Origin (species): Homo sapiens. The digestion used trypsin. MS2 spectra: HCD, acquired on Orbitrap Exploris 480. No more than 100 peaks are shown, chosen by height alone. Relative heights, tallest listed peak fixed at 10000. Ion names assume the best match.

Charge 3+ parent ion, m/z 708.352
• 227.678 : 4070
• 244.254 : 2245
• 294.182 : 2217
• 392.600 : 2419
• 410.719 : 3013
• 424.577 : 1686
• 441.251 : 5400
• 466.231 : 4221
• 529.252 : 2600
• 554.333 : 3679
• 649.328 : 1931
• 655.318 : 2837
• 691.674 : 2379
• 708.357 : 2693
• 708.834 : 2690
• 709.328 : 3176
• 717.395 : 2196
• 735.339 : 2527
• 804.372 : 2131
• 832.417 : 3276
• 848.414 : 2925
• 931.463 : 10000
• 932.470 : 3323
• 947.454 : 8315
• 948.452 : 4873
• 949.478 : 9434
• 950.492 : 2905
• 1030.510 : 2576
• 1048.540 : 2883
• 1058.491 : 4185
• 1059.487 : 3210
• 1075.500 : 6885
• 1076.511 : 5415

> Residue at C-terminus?
K, lysine.

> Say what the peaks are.
* 294.182 = y2 +FK
* 441.251 = y3 +F
* 554.333 = y4 +I
* 717.395 = y5 +Y
* 832.417 = y6 +D
* 947.454 = y7 +D
* 1075.500 = y8 +Q
* 735.339 = b8
* 848.414 = b9 +L
* 949.478 = b10 +T
* 1048.540 = b11 +V
* 1058.491 = y8-NH3
* 529.252 = y8-H2O++
* 931.463 = b10-H2O
* 466.231 = b10-H2O++
* 1030.510 = b11-H2O
* 932.470 = b10-H2O isotope
* 948.452 = y7 isotope
* 1059.487 = y8-NH3 isotope
* 1076.511 = y8 isotope

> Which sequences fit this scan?
* AGPIDHGSLTVQDDYIFFK [99%]

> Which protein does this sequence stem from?
VPS10 domain-containing receptor SorCS2 (SORCS2, Q96PQ0), residues 339 to 357.

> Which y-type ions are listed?
y2, y3, y4, y5, y6, y7 and y8.

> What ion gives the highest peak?
m/z 931.463 is identified as b10-H2O, representing the first 10 residues (AGPIDHGSLT), charge 1+ after loss of water.